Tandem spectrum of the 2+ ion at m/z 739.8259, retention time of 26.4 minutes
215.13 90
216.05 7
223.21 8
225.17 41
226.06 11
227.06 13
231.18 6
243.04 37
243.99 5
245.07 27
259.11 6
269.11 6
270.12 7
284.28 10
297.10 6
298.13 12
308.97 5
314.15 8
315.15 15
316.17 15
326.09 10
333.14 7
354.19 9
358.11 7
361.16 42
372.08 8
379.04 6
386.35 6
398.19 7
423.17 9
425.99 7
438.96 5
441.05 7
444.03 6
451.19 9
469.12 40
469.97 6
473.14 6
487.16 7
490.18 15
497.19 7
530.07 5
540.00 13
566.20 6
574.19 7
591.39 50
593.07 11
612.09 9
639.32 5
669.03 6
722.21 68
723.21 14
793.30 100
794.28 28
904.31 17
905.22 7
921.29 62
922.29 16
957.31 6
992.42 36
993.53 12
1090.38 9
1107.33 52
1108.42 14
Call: ELEDAQAMTEGER
Reliability: 99%
Other contenders: none close
Elemental formula: C58H95N17O26S
Theoretical neutral mass: 1477.6355 Da
Mass error: +1.2 ppm
Species: Bacillus subtilis
Measured neutral mass: 1477.637 Da
Stretches of unproven order: E1-L2, G11-R13
Assigned peaks: {"793.30": "y7", "215.13": "a2", "722.21": "y6", "921.29": "y8", "1107.33": "y10", "591.39": "y5", "361.16": "y3", "225.17": "b2-H2O", "469.12": "b4-H2O", "243.04": "b2", "992.42": "y9", "794.28": "y7 isotope", "904.31": "y8-NH3", "922.29": "y8 isotope", "490.18": "y4", "1108.42": "y10 isotope", "723.21": "y6 isotope", "540.00": "b5-H2O", "993.53": "y9 isotope", "354.19": "b3-H2O", "1090.38": "y10-NH3 or a10", "372.08": "b3", "905.22": "y8-NH3 isotope", "487.16": "b4", "574.19": "y5-NH3", "469.97": "b4-H2O isotope", "473.14": "y4-NH3", "530.07": "a5"}

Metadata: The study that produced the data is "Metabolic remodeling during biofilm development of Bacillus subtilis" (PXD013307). The biological source of the sample is Bacillus subtilis subsp. subtilis NCIB 3610 = ATCC 6051 = DSM 10. Recorded for this sample: strain: NCIB 3610; material: pellicle biofilm cells; time: 32 h. Proteolytic enzyme: trypsin. Fragmentation | HCD. Low-resolution MS/MS; allow 0.5 m/z on fragment masses.